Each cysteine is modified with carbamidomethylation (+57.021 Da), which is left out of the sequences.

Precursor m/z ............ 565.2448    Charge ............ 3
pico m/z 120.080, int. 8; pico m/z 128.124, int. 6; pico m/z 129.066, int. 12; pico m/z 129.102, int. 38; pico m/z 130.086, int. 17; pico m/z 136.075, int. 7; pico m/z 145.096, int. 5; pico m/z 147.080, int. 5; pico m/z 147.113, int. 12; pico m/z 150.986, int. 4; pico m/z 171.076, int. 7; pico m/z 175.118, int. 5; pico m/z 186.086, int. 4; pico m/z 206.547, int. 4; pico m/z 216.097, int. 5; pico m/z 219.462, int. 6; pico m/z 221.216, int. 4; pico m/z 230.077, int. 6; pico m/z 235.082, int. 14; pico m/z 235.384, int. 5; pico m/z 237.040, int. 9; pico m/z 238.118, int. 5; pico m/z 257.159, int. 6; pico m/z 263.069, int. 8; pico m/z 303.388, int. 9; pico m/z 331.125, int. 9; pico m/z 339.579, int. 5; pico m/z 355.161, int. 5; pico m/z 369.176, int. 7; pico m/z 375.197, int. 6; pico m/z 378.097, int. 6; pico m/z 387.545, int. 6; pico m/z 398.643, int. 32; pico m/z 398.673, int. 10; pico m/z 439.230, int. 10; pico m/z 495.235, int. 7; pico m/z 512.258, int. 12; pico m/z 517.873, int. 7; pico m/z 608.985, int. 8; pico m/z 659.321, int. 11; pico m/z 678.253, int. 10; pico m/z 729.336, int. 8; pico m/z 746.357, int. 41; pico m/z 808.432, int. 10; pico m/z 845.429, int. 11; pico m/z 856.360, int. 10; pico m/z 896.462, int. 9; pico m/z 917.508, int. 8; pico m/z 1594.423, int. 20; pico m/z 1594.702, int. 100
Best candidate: TNDM[Oxidation]DAGQVSFHNNK
Est. probability: 99%
Alternative assignments: none
Modifications: oxidation on M4 | Formula: C68H104N22O27S | Error: -2.1 ppm | Intensity explained: 33% | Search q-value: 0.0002 | Protein: Coiled-coil domain-containing protein 25 (A0A3Q0KDR2) | Species: Schistosoma mansoni | Observed mass: 1692.713 Da
Peak identities: {"y1": 147.113, "y3": 375.197, "y4": 512.258, "y5": 659.321, "y6": 746.357, "y7": 845.429, "b2": 216.097, "b3": 331.125, "y1-H2O": 129.102, "y1-NH3": 130.086, "y4-NH3": 495.235, "y6-NH3": 729.336, "internal DM[Oxidation]D": 378.097, "Imm-F": 120.080}

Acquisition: The sample under study is from Schistosoma mansoni. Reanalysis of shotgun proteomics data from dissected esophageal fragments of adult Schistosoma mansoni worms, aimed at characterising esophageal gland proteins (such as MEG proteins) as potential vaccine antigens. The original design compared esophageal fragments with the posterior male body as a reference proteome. Experimental condition: material: esophageal fragment of adult worm; time: adult, 45 days after mouse infection. Enzyme used for proteolysis: trypsin. Instrument used: Q Exactive HF.